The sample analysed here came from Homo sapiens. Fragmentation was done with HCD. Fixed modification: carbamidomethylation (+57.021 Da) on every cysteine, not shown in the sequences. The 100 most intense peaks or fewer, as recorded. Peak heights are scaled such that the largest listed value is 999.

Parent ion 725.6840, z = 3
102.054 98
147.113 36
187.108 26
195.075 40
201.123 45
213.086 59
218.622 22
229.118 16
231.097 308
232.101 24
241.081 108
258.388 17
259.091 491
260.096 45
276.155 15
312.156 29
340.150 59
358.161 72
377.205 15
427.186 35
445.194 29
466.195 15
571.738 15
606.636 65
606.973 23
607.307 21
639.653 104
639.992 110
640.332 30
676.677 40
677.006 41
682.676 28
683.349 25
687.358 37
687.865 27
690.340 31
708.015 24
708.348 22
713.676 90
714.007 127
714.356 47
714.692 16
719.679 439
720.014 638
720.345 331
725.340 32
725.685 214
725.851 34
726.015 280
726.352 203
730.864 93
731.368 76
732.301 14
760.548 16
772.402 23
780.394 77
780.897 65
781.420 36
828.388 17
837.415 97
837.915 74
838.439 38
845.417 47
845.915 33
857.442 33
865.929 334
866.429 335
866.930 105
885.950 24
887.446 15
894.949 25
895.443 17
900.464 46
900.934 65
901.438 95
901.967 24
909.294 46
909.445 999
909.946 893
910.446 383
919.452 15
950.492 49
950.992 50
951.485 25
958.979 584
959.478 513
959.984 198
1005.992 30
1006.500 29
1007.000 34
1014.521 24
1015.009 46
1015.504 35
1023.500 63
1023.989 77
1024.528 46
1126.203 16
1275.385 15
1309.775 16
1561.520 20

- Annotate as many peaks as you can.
  y1 at 147.11, y2 at 276.16, y3 at 377.21, y12++ at 730.86, y13++ at 780.39, y14++ at 837.42, y15++ at 865.93, y16++ at 909.45, y16+++ at 606.64, y17++ at 958.98, y17+++ at 639.65, y18++ at 1023.50, b2 at 259.09, b3 at 358.16, b4 at 445.19, y16-NH3++ at 900.93, b2-H2O at 241.08, b3-H2O at 340.15, b4-H2O at 427.19, a1 at 102.05, a2 at 231.10, p-H2O+++ at 719.68, p-NH3+++ at 720.01, p+++ at 725.69, int VS at 187.11, int EV-CO at 201.12, int EV at 229.12, a2 13C at 232.10, b2 13C at 260.10, y16+++ 13C at 606.97, y16+++ 13C2 at 607.31, y17+++ 13C at 639.99, y17+++ 13C2 at 640.33, p-NH3+++ 13C at 720.35, p+++ 13C at 726.02, p+++ 13C2 at 726.35, y12++ 13C at 731.37, y13++ 13C at 780.90, y14++ 13C at 837.92, y15++ 13C at 866.43, y15++ 13C2 at 866.93, y16-NH3++ 13C at 901.44, y16++ 13C at 909.95, y16++ 13C2 at 910.45, y17++ 13C at 959.48, y17++ 13C2 at 959.98

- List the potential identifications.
  EEVSGNVSPGTRREYHTEK (confidence 99%)